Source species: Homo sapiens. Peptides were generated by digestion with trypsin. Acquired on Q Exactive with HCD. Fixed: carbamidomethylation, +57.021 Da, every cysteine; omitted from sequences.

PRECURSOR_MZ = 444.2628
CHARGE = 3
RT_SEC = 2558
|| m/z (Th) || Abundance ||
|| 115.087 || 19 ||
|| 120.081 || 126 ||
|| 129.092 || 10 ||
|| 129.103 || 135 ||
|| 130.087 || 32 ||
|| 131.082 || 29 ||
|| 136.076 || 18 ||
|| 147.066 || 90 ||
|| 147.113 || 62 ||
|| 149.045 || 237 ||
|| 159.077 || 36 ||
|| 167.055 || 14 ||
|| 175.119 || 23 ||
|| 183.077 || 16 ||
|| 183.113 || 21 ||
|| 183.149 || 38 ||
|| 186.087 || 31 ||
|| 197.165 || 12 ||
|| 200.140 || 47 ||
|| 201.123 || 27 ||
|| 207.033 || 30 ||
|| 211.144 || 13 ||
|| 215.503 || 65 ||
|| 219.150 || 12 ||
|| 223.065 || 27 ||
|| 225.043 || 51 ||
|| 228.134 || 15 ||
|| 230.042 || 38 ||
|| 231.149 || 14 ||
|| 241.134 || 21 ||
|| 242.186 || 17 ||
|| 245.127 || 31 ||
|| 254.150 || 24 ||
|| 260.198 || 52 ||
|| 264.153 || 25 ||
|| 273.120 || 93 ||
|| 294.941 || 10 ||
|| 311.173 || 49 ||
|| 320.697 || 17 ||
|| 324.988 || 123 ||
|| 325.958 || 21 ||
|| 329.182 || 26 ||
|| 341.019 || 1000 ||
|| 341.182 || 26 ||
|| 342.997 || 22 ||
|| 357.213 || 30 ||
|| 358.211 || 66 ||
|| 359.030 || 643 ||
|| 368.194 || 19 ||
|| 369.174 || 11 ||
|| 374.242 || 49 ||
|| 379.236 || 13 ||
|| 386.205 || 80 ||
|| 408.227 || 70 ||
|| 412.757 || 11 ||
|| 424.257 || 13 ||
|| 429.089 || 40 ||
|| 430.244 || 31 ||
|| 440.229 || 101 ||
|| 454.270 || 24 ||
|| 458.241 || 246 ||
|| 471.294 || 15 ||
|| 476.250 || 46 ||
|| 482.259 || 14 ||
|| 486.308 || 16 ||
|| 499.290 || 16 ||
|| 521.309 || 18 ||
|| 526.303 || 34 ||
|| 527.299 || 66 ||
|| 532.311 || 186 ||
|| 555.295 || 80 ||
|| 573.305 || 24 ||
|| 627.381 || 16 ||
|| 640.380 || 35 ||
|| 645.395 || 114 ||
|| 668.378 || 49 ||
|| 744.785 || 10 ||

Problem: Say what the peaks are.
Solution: 147.113 [y1 +K], 260.198 [y2 +I], 374.242 [y3 +N], 532.311 [y5 +SA], 645.395 [y6 +L], 329.182 [b3 +EAK], 476.250 [b4 +F], 573.305 [b5 +P], 129.103 [y1-H2O], 130.087 [y1-NH3], 242.186 [y2-H2O], 357.213 [y3-NH3], 627.381 [y6-H2O], 183.077 [b2-H2O], 311.173 [b3-H2O], 458.241 [b4-H2O], 555.295 [b5-H2O], 668.378 [b6-H2O], 273.120 [int SAN], 358.211 [int FPI], 386.205 [int LSAN], 486.308 [int KFPI], 120.081 [immonium F]

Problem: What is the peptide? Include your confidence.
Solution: {"EAKFPILSANIK": "almost certain, 99%"}

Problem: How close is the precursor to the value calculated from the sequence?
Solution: The expected m/z is 444.2625, making the error +0.7 ppm.